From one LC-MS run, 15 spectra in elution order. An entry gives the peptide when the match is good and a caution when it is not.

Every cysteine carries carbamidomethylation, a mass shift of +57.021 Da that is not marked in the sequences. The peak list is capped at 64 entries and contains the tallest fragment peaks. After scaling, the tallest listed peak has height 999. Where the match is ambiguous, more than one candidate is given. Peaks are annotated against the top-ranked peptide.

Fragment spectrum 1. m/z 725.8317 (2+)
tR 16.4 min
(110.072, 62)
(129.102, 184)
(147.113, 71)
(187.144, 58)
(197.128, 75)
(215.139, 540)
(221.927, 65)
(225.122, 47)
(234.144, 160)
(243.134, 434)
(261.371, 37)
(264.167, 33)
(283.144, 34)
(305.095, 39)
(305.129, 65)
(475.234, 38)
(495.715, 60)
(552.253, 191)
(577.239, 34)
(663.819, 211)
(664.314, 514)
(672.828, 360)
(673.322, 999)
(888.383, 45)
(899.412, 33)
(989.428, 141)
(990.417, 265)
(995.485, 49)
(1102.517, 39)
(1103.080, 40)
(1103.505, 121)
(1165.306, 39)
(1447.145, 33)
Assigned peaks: no assignments
Top hit: not identified
Measured neutral mass: 1449.649 Da

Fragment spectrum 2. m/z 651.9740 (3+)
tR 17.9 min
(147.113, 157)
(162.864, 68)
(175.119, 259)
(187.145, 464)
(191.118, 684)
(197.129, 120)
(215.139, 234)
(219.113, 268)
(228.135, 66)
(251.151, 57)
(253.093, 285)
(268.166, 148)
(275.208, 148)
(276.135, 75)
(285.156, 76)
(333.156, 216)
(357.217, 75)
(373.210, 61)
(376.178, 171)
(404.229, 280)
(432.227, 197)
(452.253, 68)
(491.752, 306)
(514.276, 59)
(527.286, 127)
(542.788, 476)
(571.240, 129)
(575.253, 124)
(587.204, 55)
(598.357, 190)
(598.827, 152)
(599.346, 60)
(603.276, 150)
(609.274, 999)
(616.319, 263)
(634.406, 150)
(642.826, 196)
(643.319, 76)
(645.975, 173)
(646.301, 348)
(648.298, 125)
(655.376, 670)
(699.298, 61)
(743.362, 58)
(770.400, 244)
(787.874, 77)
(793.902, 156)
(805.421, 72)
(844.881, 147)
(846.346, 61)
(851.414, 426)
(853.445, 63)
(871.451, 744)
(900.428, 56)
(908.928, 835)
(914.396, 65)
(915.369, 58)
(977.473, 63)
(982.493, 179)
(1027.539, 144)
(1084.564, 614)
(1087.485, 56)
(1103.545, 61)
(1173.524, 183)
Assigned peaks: {"147.113": "y1 +K", "373.210": "y3 +PE", "805.421": "y6 +FER", "977.473": "y8 +GD", "793.902": "y13^2", "851.414": "y14^2 +D", "908.928": "y15^2 +D", "253.093": "b2 +HD", "376.178": "b6^2", "575.253": "b10^2", "645.975": "precursor-H2O^3", "646.301": "precursor-NH3^3"}
Top hit: HDDNLRPEGDFERPEK - 0.98
Precursor error: +1.3 ppm
Bonds covered: 8 of 15
Measured neutral mass: 1952.900 Da

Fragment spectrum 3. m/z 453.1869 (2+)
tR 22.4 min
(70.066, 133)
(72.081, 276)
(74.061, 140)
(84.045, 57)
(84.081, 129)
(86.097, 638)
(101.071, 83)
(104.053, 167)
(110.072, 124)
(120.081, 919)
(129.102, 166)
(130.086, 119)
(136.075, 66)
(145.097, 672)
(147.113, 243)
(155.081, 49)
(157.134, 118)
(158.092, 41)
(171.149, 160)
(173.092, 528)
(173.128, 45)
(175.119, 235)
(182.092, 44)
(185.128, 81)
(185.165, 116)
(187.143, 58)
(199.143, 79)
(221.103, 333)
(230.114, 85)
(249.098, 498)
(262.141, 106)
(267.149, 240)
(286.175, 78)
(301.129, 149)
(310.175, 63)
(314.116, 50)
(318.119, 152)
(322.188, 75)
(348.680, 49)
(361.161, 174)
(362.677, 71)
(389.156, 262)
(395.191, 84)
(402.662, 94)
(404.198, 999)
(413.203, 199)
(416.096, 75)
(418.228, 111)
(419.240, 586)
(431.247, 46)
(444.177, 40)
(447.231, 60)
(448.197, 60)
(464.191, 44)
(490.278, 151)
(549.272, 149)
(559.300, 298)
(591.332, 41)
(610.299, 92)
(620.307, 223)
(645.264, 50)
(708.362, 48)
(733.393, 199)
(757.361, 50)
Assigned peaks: no assignments
Top hit: no confident match
Measured neutral mass: 904.359 Da

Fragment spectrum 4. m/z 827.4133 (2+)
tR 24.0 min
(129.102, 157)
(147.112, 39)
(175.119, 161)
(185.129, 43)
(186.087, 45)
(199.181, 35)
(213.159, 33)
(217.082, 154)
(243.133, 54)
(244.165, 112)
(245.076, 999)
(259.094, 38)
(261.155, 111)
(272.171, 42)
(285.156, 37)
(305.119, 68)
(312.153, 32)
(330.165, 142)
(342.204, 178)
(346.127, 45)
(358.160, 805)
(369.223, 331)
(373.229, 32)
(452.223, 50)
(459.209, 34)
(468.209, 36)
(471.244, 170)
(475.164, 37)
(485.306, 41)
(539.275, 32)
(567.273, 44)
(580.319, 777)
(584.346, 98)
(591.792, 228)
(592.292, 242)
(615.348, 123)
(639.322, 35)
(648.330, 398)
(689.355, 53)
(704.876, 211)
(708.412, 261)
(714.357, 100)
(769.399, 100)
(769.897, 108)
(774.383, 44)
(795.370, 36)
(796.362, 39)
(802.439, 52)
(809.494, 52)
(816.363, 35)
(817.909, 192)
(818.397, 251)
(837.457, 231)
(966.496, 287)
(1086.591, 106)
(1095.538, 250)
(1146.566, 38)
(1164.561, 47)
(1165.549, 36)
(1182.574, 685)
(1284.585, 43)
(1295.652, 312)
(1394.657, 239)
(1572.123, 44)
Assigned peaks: no assignments
Top hit: unknown
Measured neutral mass: 1652.812 Da

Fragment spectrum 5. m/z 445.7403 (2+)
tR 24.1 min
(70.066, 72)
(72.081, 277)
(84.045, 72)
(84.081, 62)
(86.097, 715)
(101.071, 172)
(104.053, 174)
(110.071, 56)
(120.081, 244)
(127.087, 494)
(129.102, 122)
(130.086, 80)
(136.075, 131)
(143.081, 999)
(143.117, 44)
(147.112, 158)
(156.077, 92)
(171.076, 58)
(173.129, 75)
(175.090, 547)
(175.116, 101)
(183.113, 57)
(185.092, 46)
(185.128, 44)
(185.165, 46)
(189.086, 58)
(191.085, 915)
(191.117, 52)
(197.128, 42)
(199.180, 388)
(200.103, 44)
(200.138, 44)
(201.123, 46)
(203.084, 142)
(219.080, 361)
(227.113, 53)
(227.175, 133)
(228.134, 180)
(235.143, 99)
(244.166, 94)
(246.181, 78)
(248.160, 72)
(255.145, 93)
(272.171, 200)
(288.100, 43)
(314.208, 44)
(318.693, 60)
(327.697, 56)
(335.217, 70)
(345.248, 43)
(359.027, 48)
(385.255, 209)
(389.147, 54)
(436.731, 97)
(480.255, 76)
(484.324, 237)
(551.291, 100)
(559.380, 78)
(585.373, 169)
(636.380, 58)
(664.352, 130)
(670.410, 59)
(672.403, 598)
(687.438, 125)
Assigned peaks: {"175.116": "y1 +R", "272.171": "y2 +P", "385.255": "y3 +L", "585.373": "y5 +LS", "672.403": "y6 +S", "219.080": "b2 +M(ox)A", "255.145": "y2-NH3", "228.134": "y4-NH3^2", "327.697": "y6-H2O^2", "288.100": "b3-H2O", "191.085": "a2", "436.731": "precursor-H2O^2", "314.208": "int LSL", "70.066": "imm. P", "86.097": "imm. L/I", "104.053": "imm. M"}
Top hit: M(ox)ASLSLPR - 0.55
Measured neutral mass: 889.466 Da

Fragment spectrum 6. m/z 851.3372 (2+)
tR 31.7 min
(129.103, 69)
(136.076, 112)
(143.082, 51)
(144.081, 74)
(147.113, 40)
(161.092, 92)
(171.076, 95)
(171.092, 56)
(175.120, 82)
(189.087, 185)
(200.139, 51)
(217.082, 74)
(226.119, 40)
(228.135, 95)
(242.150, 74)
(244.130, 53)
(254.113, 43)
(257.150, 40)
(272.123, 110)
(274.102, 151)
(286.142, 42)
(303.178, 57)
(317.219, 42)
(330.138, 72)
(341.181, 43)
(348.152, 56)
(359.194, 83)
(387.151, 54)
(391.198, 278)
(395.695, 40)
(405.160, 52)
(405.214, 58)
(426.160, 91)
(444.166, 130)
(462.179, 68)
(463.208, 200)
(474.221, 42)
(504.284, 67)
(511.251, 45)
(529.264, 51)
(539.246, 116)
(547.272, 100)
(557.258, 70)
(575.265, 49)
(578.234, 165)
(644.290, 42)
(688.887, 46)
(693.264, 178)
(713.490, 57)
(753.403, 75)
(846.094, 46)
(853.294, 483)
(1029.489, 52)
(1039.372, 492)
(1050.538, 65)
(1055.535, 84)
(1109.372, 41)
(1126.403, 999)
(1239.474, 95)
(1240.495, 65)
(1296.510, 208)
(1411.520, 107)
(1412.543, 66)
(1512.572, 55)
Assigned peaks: no assignments
Top hit: unassigned
Measured neutral mass: 1700.660 Da

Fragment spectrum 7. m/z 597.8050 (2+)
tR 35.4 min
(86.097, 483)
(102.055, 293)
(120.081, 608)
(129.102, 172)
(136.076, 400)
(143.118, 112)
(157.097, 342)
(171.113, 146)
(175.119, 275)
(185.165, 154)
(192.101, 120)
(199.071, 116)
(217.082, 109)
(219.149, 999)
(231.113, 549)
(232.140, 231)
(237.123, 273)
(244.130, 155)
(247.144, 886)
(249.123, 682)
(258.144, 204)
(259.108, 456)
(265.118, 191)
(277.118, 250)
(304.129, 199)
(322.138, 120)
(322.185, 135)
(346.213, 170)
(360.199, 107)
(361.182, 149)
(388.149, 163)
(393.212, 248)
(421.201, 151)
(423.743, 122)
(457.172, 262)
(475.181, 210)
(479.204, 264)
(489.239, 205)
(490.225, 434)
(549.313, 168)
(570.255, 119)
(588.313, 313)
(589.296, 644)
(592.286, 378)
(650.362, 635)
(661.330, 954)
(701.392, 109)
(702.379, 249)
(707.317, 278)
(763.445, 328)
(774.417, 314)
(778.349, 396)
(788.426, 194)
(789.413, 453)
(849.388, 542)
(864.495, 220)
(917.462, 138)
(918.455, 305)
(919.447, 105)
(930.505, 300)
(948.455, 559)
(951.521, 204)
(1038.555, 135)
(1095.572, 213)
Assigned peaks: {"175.119": "y1 +R", "479.204": "y4 +GCS", "592.286": "y5 +I", "707.317": "y6 +D", "778.349": "y7 +A", "849.388": "y8 +A", "948.455": "y9 +V", "247.144": "b2 +FV", "346.213": "b3 +V", "219.149": "a2", "86.097": "imm. L/I", "120.081": "imm. F"}
Top hit: FVVAADIGCSR - 0.90
Precursor error: +7.7 ppm
Bonds covered: 7 of 10
Measured neutral mass: 1193.595 Da

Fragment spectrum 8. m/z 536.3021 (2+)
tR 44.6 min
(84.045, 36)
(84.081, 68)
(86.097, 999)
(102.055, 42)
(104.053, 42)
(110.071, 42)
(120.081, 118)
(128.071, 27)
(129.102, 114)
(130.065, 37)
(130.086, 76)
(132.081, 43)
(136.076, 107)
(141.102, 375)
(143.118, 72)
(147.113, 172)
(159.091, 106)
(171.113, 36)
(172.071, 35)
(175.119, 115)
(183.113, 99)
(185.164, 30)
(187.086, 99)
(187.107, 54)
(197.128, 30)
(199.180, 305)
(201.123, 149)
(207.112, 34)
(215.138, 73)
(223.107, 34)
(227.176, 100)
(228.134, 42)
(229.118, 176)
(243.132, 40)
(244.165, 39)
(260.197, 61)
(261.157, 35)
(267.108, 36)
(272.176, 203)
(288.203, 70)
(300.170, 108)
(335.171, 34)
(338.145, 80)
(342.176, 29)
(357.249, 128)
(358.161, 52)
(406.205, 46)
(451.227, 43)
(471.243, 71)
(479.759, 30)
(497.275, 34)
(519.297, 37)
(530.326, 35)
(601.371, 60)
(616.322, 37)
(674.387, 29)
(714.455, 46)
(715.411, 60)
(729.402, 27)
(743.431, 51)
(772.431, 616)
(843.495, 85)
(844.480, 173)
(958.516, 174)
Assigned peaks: {"147.113": "y1 +K", "260.197": "y2 +L", "244.165": "y4^2 +NI", "601.371": "y5 +N", "714.455": "y6 +L", "843.495": "y7 +E", "958.516": "y8 +D", "479.759": "y8^2", "229.118": "b2 +LD", "358.161": "b3 +E", "471.243": "b4 +L", "129.102": "y1-H2O", "130.086": "y1-NH3", "201.123": "a2", "342.176": "int LNN", "84.045": "imm. E-H2O", "84.081": "imm. K-NH3", "86.097": "imm. L/I", "102.055": "imm. E"}
Top hit: LDELNNILK - 0.90
Precursor error: -7.0 ppm
Bonds covered: 7 of 8
Measured neutral mass: 1070.590 Da

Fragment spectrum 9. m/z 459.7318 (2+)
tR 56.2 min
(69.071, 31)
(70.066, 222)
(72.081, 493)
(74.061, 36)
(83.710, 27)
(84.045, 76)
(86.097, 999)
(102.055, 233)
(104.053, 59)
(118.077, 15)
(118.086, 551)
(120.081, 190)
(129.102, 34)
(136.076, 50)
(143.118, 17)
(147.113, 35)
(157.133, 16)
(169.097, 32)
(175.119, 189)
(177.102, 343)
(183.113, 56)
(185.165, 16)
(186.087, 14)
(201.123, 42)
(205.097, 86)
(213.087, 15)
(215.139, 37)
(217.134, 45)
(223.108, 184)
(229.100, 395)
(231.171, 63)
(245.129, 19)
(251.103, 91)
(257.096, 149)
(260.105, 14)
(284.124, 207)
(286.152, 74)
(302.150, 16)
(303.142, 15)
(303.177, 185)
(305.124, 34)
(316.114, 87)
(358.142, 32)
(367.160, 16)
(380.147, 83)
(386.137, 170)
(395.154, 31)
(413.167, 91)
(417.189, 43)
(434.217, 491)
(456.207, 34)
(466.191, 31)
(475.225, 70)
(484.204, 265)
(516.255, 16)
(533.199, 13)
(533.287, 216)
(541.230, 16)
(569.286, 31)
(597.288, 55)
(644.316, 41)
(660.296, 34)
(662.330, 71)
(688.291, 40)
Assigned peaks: no assignments
Top hit: no confident match
Measured neutral mass: 917.449 Da

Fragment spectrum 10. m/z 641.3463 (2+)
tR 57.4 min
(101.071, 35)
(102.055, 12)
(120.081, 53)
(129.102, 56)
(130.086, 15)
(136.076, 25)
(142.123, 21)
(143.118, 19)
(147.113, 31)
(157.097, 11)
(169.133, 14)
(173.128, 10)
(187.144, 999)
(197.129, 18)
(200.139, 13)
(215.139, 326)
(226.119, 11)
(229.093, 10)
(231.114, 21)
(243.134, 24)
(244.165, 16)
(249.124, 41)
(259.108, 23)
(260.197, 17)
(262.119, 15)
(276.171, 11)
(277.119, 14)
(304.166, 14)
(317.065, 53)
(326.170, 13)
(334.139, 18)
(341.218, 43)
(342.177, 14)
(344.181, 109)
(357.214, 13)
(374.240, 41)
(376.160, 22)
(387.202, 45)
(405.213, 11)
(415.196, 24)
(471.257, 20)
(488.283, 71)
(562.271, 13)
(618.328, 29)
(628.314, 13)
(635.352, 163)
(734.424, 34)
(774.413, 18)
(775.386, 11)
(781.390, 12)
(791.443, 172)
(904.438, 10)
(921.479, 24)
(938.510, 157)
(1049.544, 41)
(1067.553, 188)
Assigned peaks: no assignments
Top hit: no reliable match
Measured neutral mass: 1280.678 Da

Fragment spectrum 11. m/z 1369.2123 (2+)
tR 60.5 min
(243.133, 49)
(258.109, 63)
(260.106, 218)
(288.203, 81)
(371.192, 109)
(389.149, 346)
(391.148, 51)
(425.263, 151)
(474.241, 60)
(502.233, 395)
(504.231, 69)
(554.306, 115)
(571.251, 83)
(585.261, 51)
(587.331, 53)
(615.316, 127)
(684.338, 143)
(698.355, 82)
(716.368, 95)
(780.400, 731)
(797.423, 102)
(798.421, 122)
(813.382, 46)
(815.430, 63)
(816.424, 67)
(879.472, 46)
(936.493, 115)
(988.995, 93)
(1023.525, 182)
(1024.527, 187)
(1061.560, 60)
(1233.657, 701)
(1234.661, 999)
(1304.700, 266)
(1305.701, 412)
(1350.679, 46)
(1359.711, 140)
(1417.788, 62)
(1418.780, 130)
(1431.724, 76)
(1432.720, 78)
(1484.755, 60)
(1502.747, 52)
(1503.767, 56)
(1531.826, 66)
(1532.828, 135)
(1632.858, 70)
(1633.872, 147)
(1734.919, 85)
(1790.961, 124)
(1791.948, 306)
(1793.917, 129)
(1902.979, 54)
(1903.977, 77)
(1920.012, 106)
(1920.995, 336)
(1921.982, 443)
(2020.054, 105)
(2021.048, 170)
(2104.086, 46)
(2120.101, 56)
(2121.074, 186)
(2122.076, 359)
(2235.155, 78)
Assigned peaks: no assignments
Top hit: unidentified
Measured neutral mass: 2736.410 Da

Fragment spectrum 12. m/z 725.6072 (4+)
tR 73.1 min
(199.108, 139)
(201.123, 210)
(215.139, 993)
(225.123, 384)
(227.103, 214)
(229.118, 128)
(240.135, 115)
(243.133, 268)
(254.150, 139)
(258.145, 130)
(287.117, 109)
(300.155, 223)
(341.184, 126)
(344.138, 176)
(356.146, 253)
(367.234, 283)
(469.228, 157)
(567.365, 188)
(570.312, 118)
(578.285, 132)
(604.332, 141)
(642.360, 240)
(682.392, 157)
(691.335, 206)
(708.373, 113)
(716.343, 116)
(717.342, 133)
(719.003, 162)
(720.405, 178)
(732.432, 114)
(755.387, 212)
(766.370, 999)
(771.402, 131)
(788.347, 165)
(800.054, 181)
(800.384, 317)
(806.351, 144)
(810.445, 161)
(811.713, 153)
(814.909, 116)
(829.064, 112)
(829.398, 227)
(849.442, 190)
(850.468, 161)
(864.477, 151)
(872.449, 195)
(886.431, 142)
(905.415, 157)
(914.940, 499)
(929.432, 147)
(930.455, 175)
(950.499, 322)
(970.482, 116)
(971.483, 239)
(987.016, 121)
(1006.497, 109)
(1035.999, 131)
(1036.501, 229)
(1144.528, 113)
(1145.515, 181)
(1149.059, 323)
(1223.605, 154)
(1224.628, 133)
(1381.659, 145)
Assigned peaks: {"720.405": "y6", "849.442": "y7 +E", "950.499": "y8 +T", "1223.605": "y10 +CI", "567.365": "b5", "682.392": "b6 +D", "810.445": "b7 +Q", "970.482": "b8 +C"}
Top hit: RVPTIDQCYTDDIVCITEANLQFK - 0.90
Precursor error: +3.6 ppm
Bonds covered: 8 of 23
Measured neutral mass: 2898.400 Da

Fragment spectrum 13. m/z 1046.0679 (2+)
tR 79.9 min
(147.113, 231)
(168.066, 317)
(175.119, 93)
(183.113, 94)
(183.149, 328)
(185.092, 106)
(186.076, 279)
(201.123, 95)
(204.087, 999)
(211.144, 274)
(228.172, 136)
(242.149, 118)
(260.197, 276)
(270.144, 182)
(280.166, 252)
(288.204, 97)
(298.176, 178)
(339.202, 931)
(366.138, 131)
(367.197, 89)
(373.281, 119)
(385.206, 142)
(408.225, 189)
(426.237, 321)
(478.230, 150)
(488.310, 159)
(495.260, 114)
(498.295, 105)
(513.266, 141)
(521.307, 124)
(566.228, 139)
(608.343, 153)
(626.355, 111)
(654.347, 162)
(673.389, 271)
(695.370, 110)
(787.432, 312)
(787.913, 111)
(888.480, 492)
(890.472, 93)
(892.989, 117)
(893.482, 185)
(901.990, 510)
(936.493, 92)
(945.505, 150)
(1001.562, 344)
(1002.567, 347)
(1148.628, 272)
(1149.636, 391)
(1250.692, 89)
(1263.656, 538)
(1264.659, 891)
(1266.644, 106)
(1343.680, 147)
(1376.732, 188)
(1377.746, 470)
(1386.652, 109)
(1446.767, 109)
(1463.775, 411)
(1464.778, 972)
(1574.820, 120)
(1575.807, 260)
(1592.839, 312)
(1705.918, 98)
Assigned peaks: no assignments
Top hit: unidentified
Measured neutral mass: 2090.121 Da

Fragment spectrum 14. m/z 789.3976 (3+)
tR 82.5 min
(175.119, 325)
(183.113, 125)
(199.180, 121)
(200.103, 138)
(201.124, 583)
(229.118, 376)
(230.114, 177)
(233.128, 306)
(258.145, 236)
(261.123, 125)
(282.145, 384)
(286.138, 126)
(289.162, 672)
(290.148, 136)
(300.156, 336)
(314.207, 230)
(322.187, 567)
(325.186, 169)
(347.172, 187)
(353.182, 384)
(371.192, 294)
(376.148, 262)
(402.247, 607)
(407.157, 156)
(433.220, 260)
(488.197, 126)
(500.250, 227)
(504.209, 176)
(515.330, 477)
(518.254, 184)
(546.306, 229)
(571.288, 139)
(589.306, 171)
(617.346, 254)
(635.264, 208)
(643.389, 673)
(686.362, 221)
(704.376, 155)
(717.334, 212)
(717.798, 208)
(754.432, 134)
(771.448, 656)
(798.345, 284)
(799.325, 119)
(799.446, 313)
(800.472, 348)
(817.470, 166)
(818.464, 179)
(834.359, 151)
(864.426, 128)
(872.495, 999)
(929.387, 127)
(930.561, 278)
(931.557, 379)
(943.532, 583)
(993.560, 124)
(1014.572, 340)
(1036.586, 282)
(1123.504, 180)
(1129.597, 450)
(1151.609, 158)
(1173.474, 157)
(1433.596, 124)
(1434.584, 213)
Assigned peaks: no assignments
Top hit: unidentified
Measured neutral mass: 2365.171 Da
A peptide near this m/z would explain some peaks: EVAAFAQFGSDLDAATQQLLNR (3+), giving y1 175.119, b2 229.118, y2 289.162, b3 300.156, b4 371.192, y3 402.247, y4 515.330, y5 643.389, y6 771.448, b8 864.426, y7 872.495, y8 943.532, y9 1014.572, b11 1123.504, y10 1129.597

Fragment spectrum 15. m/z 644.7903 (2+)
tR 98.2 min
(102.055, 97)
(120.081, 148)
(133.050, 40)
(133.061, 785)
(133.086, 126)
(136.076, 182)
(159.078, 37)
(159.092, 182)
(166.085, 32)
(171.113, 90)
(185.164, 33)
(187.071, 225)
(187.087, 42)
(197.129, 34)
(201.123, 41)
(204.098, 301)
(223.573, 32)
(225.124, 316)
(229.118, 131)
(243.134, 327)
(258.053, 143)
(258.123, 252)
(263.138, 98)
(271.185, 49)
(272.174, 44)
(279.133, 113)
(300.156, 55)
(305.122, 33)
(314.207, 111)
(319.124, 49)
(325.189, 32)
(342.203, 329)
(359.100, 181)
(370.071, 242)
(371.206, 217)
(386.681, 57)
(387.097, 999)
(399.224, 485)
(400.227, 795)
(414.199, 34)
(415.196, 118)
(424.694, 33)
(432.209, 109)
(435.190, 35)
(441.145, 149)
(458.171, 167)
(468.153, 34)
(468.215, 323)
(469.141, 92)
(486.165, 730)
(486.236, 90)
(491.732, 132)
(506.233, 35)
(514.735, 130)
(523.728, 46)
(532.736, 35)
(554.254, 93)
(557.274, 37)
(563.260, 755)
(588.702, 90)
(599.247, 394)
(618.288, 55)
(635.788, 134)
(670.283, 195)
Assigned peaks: no assignments
Top hit: unassigned
Measured neutral mass: 1287.566 Da

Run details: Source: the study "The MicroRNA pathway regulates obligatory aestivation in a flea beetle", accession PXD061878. The sample analysed here came from Psylliodes chrysocephalus. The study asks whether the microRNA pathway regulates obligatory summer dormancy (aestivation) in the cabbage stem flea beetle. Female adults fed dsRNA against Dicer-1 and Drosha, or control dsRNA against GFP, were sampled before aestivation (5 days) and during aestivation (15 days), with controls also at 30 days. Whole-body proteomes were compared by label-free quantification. Experimental condition: material: whole body, adult females (pool of 4). The protease used was trypsin. The instrument in this experiment was Q Exactive; ions were fragmented by HCD.